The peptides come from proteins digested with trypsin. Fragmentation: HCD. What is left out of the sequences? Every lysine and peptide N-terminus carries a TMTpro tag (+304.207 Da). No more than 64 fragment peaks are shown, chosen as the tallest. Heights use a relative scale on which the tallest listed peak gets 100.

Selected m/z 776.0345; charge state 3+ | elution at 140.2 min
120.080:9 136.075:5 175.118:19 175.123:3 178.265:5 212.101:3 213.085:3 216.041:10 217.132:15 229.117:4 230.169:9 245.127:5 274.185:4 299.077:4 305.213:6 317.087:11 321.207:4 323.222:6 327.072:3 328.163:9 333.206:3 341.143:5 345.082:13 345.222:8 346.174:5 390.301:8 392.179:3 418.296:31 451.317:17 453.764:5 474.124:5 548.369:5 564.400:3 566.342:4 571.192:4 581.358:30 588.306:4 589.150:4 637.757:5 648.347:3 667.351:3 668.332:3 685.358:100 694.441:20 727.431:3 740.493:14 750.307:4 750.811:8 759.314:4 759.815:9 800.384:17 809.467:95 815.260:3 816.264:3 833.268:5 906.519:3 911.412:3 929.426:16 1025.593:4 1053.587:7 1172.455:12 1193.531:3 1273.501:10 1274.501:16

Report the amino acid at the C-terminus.
The residue is arginine (R).

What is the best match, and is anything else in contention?
IYIDPFTY[+79.9663]EDPNEAVR [probable]

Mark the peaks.
120.080 F immonium, 136.075 Y immonium, 175.118 y_1, 212.101 int PN, 213.085 int DP, 216.041 Y(ph) immonium, 217.132 int PF-CO, 229.117 int ID, 245.127 int PF, 274.185 y_2, 305.213 whole tag, 317.087 int TY[+79.9663]-CO, 327.072 int TY[+79.9663]-H2O, 328.163 int PFT-H2O, 341.143 int PNE, 345.082 int TY[+79.9663], 345.222 y_3, 346.174 int PFT, 390.301 a_1, 392.179 y_7-NH3++, 418.296 b_1, 474.124 int TY[+79.9663]E, 581.358 b_2, 588.306 y_5, 589.150 int TY[+79.9663]ED, 667.351 y_6-H2O, 668.332 y_6-NH3, 685.358 y_6, 694.441 b_3, 750.307 y_12-H2O++, 759.314 y_12++, 800.384 y_7, 809.467 b_4, 833.268 int PFTY[+79.9663]ED, 906.519 b_5, 911.412 y_8-H2O, 929.426 y_8, 1025.593 a_6, 1053.587 b_6, 1172.455 y_9, 1273.501 y_10